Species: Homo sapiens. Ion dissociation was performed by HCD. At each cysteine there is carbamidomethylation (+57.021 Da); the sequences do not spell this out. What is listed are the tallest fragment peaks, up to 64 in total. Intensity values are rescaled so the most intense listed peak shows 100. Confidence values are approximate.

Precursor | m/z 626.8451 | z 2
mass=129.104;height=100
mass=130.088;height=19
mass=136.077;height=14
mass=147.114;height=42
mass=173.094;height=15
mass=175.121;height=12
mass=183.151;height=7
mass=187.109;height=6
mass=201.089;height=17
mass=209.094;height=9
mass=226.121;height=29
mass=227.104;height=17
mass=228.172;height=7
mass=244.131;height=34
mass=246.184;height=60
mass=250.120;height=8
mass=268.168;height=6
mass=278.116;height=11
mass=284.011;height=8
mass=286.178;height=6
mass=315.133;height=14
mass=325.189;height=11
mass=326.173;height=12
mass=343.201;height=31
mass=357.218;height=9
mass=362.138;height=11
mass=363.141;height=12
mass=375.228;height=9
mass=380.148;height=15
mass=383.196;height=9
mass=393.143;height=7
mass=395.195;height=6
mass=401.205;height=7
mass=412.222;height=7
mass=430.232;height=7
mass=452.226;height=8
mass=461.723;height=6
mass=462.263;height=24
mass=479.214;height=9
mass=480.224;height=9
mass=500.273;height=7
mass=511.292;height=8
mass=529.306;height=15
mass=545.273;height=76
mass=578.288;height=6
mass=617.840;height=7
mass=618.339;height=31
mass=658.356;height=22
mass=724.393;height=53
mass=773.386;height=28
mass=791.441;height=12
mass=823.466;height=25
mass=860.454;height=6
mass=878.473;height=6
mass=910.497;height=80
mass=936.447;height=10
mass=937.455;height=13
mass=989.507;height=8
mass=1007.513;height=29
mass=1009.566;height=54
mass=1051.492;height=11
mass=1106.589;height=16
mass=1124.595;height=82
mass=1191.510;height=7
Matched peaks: 147.114 is y1, 246.184 is y2, 375.228 is y3, 462.263 is y4, 724.393 is y6, 823.466 is y7, 910.497 is y8, 1009.566 is y9, 1124.595 is y10, 244.131 is b2, 343.201 is b3, 430.232 is b4, 529.306 is b5, 791.441 is b7, 878.473 is b8, 1007.513 is b9, 1106.589 is b10, 129.104 is y1-H2O, 130.088 is y1-NH3, 228.172 is y2-H2O, 357.218 is y3-H2O, 226.121 is b2-H2O, 227.104 is b2-NH3, 325.189 is b3-H2O, 326.173 is b3-NH3, 412.222 is b4-H2O, 511.292 is b5-H2O, 860.454 is b8-H2O, 989.507 is b9-H2O, 617.840 is prec-H2O++, 618.339 is prec-NH3++, 187.109 is int(VS), 268.168 is int(VSV-H2O), 286.178 is int(VSV), 362.138 is int(YSE-H2O), 380.148 is int(YSE), 401.205 is int(DVSV), 136.077 is Imm-Y
Peptide candidates:
1. KDVSVVYSEVK (confidence 99%)
Mods: none
Chemical formula: C56H93N13O19
Calculated monoisotopic mass: 1251.6711 Da
Backbone bonds with an ion: 9 of 10
Species: Homo sapiens
Order taken from the database: V6-Y7